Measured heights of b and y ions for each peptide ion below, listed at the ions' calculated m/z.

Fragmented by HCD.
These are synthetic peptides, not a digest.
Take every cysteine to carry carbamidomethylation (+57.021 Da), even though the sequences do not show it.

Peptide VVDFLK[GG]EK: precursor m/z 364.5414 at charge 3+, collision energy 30
147.113 14 y1
199.144 29 b2
276.155 28 y2
314.171 44 b3
389.727 3 y5++
518.293 100 y3
631.377 59 y4
778.446 21 y5
893.473 22 y6

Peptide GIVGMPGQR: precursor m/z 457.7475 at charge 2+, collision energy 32
171.113 21 b2
175.119 8 y1
229.130 8 y4++
270.181 4 b3
294.650 3 y5++
327.203 5 b4
360.199 3 y3
457.252 100 y4
588.292 12 y5
645.314 79 y6
744.382 41 y7

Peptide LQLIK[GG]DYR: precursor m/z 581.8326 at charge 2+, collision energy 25
175.119 5 y1
242.150 59 b2
338.182 27 y2
348.177 1 y4++
355.234 27 b3
404.719 2 y5++
453.209 9 y3
461.261 17 y6++
468.318 5 b4
525.291 10 y7++
695.347 37 y4
710.456 4 b5
808.431 38 y5
825.483 13 b6
921.515 100 y6
988.546 2 b7
1049.574 2 y7

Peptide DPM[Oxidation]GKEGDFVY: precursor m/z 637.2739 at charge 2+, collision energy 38
182.081 100 y1
213.087 10 b2
281.150 21 y2
360.122 17 b3
366.155 13 b7++
423.669 10 b8++
497.203 6 b9++
545.239 7 b5
674.281 7 b6
731.303 38 b7
846.330 34 b8
914.425 5 y8
993.398 21 b9
1061.461 2 y9
1092.467 2 b10

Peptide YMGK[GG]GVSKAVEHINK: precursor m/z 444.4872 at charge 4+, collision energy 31
147.113 12 y1
214.119 6 y5+++
256.153 5 y4++
261.156 26 y2
295.111 10 b2
342.529 3 y9+++
370.208 5 y6++
374.240 15 y3
394.559 2 y11+++
405.727 12 y7++
469.775 8 y8++
475.272 61 y12+++
494.279 46 y13+++
511.299 18 y4
513.291 32 y9++
537.959 27 y14+++
562.825 7 y10++
591.336 100 y11++
640.341 22 y5
712.404 25 y12++
739.410 15 y6
740.915 24 y13++
810.447 25 y7
1025.574 4 y9